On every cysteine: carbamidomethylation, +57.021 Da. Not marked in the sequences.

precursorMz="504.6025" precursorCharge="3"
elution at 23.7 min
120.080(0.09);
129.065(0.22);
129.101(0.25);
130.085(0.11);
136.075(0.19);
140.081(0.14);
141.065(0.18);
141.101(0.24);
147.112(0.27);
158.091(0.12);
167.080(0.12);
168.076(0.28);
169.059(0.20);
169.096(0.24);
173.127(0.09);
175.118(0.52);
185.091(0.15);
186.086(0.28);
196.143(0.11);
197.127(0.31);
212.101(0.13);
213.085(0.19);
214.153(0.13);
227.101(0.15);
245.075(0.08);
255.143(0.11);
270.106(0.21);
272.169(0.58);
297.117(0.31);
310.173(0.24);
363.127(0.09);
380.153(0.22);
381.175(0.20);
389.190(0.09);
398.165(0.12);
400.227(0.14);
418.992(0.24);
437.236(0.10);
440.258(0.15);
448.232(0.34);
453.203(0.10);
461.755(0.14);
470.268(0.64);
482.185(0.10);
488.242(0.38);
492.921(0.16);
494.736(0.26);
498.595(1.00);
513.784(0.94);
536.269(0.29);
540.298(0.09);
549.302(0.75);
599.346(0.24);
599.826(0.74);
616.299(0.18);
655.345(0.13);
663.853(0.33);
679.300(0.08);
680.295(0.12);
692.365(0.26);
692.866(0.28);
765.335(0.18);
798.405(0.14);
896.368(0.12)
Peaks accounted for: y1 +R (175.118), y5 (599.346), y8 2+ +PSR (470.268), y9 2+ +S (513.784), y10 2+ +A (549.302), y11 2+ +T (599.826), y12 2+ +Q (663.853), y13 2+ +G (692.365), b2 +QG (186.086), y8-NH3 2+ (461.755), y10-H2O 2+ (540.298), y12-NH3 2+ (655.345), b2-H2O (168.076), b2-NH3 (169.059), b3-NH3 (297.117), b4-NH3 (398.165), a2 (158.091), parent-H2O 3+ (498.595), SP-H2O internal (167.080), SP internal (185.091), PE internal (227.101), y13 2+ isotope (692.866)
First choice: QGQTASPSRPEVVR
Reliability: 99%
Runners-up: none found
Modifications: none
Monoisotopic mass: 1510.7852 Da
Backbone bonds with an ion: 8 of 13
Protein: Microtubule actin crosslinking factor 1 (MACF1, A0A671XC21)
Measured neutral mass: 1510.786 Da

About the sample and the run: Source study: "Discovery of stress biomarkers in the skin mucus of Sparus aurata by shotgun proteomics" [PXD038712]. Sample organism: Sparus aurata. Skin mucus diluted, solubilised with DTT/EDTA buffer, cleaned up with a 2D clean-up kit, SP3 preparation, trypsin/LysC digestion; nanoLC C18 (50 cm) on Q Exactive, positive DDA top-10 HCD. Recorded for this sample: material: skin mucus; treatment: hypoxia. The proteins underwent trypsin digestion. Data were collected on Q Exactive.